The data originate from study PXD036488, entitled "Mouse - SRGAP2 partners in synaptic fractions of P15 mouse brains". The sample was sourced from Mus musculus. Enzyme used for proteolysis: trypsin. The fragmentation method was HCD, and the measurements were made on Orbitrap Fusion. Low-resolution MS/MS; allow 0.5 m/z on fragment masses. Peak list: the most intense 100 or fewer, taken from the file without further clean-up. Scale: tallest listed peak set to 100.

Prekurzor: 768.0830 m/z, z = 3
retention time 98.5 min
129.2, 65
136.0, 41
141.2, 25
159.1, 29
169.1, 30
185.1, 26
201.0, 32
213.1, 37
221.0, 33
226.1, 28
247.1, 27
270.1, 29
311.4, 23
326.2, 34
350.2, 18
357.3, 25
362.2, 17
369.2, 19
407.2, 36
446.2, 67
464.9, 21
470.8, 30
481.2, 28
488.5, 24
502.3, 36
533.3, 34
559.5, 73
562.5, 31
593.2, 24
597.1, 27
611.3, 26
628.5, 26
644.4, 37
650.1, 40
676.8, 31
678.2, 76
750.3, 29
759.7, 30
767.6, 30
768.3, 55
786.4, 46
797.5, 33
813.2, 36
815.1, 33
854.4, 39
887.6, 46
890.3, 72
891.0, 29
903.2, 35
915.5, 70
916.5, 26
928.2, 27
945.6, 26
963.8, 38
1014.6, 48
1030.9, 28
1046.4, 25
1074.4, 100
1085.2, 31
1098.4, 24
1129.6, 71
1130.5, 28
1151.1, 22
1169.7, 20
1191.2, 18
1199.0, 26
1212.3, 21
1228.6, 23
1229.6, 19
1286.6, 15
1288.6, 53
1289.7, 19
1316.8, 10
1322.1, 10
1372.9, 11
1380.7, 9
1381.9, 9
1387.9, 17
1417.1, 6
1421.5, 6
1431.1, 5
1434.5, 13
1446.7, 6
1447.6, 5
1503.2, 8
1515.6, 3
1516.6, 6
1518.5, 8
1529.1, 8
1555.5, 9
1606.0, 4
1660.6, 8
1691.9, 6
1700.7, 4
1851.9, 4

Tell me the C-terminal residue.
Lysine, K.

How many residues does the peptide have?
Its length is 21 residues.

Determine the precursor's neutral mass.
Computed: 2301.227 Da. Method: (m/z − 1.00728) × 3.

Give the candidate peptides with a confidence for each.
ASRYSIPDLAVDVEQVIGLEK - high

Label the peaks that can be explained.
136.0: Imm-Y; 159.1: b2; 446.2: y4; 502.3: b9++; 650.1: y12++; 678.2: b6; 750.3: b14-NH3++ or b14-H2O++; 786.4: y7; 813.2: y15++; 890.3: b8; 915.5: y8; 916.5: y8 iso1; 1014.6: y9; 1074.4: b10; 1129.6: y10; 1130.5: y10 iso1; 1228.6: y11; 1229.6: y11 iso1; 1288.6: b12; 1289.7: b12 iso1; 1516.6: b14

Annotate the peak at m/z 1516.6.
m/z 1516.6: b14, the first 14 residues (ASRYSIPDLAVDVE), charge 1+.